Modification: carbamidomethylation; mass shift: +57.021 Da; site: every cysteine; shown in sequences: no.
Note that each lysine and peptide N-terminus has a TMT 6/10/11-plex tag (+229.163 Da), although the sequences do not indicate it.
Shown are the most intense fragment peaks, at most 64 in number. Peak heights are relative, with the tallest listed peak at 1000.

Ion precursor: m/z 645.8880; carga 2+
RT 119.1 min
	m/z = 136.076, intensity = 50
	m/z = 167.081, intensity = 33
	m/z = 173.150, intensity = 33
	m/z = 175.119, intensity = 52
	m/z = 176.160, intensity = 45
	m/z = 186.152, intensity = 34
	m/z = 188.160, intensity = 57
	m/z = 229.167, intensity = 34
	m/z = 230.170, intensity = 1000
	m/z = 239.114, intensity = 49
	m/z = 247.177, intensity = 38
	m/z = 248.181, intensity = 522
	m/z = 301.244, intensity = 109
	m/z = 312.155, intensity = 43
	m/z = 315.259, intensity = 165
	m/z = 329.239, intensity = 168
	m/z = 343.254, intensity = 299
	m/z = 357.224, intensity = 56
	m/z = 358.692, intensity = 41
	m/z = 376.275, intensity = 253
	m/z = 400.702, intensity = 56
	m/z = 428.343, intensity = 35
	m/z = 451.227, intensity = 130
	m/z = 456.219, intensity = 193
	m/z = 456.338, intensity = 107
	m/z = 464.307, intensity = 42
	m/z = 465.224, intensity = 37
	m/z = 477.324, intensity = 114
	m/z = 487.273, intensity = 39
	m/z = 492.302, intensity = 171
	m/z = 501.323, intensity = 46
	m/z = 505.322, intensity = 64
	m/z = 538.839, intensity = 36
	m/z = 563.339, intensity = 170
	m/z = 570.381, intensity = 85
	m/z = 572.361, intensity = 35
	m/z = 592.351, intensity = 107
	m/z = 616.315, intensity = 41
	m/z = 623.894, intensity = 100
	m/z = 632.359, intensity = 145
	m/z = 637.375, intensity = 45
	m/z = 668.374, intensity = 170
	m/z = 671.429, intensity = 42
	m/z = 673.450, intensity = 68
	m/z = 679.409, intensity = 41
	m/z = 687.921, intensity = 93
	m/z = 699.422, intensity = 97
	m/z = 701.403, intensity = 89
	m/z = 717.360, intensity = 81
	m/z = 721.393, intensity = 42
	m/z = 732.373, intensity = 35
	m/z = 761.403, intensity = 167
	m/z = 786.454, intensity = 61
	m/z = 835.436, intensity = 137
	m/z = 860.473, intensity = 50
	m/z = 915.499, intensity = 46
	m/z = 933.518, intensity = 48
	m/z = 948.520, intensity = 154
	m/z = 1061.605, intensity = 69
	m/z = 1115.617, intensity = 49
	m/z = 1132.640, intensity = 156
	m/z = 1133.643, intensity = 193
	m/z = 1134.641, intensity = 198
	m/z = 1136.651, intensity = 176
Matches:
  LLNESEK: 0.99
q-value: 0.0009
Fragment annotation:
m/z 230.17: whole tag
m/z 315.26: a1+
m/z 343.25: b1+
m/z 376.28: y1+
m/z 428.34: a2+
m/z 456.34: b2+
m/z 505.32: y2+
m/z 570.38: b3+
m/z 592.35: y3+
m/z 637.38: parent-NH3++
m/z 671.43: a4+
m/z 699.42: b4+
m/z 721.39: y4+
m/z 786.45: b5+
m/z 835.44: y5+
m/z 915.50: b6+
m/z 948.52: y6+

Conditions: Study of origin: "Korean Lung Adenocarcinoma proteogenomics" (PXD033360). The sample material stems from Homo sapiens. Experimental condition: material: lung tissue; clinical group: never-smoker lung adenocarcinoma without EGFR or ALK alteration; extract: tryptic peptides, high-pH reversed-phase fraction, global proteome; fraction: 19. The proteins underwent trypsin digestion. MS2 spectra: HCD, acquired on Q Exactive.